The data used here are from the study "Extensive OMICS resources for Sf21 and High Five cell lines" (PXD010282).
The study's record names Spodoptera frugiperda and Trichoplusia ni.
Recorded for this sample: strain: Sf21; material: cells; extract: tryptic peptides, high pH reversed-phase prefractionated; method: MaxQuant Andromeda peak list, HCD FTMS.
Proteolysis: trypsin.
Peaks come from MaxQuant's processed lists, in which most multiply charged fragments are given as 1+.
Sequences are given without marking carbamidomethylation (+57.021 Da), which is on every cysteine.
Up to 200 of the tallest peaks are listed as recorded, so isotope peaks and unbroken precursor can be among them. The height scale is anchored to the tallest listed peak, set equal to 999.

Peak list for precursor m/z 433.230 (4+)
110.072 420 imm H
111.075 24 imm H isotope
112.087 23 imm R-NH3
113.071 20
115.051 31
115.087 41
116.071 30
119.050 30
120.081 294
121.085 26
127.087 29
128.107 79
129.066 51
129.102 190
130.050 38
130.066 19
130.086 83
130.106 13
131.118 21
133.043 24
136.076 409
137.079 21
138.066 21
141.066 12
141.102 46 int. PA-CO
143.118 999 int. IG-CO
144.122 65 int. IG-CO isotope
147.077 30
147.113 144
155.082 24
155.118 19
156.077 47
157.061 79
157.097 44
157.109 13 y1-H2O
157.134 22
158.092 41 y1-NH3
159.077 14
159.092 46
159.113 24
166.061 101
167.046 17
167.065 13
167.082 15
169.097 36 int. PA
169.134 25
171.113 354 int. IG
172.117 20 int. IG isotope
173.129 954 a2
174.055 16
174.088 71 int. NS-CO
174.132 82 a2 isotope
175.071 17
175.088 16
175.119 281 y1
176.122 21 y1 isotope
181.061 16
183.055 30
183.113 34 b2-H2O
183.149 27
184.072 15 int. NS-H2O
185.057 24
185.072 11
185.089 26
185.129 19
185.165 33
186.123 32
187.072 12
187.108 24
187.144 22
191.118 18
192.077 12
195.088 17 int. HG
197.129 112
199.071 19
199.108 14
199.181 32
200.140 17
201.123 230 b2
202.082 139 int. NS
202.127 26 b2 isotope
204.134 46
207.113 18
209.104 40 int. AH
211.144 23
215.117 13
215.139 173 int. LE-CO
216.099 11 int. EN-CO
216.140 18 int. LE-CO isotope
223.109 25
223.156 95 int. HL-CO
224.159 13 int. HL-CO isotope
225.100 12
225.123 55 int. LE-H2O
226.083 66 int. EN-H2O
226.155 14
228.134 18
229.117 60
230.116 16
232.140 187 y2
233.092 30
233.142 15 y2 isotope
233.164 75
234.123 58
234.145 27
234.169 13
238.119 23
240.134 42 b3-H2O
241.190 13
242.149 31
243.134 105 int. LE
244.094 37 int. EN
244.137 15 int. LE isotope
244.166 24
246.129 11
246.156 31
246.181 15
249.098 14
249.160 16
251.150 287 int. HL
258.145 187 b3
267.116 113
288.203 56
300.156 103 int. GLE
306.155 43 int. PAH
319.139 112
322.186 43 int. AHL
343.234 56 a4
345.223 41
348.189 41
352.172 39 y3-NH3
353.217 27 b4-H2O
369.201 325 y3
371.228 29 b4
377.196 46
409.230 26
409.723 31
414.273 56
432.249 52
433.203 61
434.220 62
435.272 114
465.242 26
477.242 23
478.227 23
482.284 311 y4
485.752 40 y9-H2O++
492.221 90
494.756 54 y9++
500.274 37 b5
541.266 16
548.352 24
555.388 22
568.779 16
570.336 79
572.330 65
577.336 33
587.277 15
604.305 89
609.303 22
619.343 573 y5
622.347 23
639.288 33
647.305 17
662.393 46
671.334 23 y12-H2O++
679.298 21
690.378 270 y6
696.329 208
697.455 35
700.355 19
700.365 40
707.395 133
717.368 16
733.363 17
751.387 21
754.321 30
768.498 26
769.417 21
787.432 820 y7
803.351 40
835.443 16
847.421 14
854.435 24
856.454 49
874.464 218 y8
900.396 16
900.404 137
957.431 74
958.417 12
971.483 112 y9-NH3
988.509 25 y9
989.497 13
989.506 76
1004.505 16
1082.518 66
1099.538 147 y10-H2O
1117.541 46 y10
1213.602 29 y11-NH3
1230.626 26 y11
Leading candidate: SIGLELENSPAHLHGR [secure, 99%]
Modifications: none | Formula: C74H120N24O24 | Monoisotopic mass: 1728.8907 Da | Explained intensity: 59% | Cleavages seen: 14 of 15 | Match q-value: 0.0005 | Neutral mass: 1728.891 Da | Order not fixed by the main ion series: S1-I2